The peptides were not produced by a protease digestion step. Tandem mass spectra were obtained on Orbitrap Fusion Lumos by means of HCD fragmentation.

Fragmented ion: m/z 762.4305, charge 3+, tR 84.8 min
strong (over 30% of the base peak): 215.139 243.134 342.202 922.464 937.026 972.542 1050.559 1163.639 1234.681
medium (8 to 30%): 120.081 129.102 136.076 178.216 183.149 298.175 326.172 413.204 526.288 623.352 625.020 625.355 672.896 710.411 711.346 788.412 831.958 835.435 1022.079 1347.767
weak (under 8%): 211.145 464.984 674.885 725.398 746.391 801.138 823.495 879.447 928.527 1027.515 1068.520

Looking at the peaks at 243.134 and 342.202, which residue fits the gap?
They sit 99.068 apart, and that matches valine (V) (residue mass 99.068).

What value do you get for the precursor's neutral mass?
The neutral mass is 2284.270 Da, from (m/z − 1.00728) × 3.

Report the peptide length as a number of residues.
Residues: 21.

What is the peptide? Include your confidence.
LEVAPISDIIAIKSPDTFVRT, probability 99%

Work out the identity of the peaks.
F immonium at 120.08; internal PI-CO at 183.15; internal PI at 211.15; a2 at 215.14; b2 at 243.13; internal PIS at 298.18; b3 at 342.20; internal PISD at 413.20; internal PISDI at 526.29; y5 at 623.35; b7 at 710.41; y7 at 835.44; y8 at 922.46; y17^2 at 937.03; y18^2 at 972.54; y19^2 at 1022.08; y9 at 1050.56; y10 at 1163.64; y11 at 1234.68; y12 at 1347.77